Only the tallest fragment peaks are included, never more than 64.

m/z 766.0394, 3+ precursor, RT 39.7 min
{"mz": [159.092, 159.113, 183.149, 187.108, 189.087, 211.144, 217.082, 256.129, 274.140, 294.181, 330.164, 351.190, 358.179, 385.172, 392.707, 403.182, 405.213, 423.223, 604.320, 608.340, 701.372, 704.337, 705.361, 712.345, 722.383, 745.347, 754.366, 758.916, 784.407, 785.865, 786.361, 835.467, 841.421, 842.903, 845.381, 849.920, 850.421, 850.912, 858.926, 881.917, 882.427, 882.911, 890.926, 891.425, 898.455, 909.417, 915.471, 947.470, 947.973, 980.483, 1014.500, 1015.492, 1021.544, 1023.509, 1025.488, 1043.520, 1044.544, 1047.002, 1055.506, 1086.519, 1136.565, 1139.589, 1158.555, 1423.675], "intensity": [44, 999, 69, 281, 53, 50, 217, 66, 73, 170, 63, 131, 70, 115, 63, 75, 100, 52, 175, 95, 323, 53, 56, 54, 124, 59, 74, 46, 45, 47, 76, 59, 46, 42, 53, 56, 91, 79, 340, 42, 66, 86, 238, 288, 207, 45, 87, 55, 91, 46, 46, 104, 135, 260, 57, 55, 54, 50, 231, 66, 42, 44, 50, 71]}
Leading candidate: SVSELPIM(ox)HQDWLNGKEFK and a sodium ion in place of a proton (+21.982 Da), position not fixed by the fragments, highly likely, 90%
Peaks accounted for:
  294.181 y2 +FK
  423.223 y3 +E
  608.340 y5 +GK
  722.383 y6 +N
  835.467 y7 +L
  1021.544 y8 +W
  1158.555 y9 +D(na)
  1423.675 y11 +HQ
  712.345 y11++
  785.865 y12++ +M(ox)
  890.926 y14++ +PI
  947.470 y15++ +L
  1055.506 y17++ +SE
  187.108 b2 +SV
  274.140 b3 +S
  403.182 b4 +E
  405.213 y3-H2O
  705.361 y6-NH3
  858.926 y14-CH4SO++
  881.917 y14-H2O++
  915.471 y15-CH4SO++
  1023.509 y17-CH4SO++
  256.129 b3-H2O
  385.172 b4-H2O
  159.113 a2
  183.149 int LP-CO
  189.087 int SE-CO
  211.144 int LP
  217.082 int SE
  330.164 int SEL
  358.179 int PIM(ox)
  159.092 Imm-W
  786.361 y12++ 13C
  882.427 y14-H2O++ 13C
  891.425 y14++ 13C
  947.973 y15++ 13C

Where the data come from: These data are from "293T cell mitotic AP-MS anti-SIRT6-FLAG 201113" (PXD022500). Sample source (organism): Homo sapiens. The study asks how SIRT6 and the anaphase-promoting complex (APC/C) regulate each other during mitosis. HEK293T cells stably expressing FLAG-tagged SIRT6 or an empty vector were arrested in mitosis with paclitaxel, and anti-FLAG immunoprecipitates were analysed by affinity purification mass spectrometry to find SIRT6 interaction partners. Experimental condition: strain: HEK293T; material: cells; treatment: paclitaxel (mitotic arrest); time: mitosis; medium: DMEM with 10% fetal bovine serum; extract: anti-FLAG immunoprecipitation, in-gel digest. The digestion used trypsin. The fragmentation method was HCD, and the measurements were made on Q Exactive HF.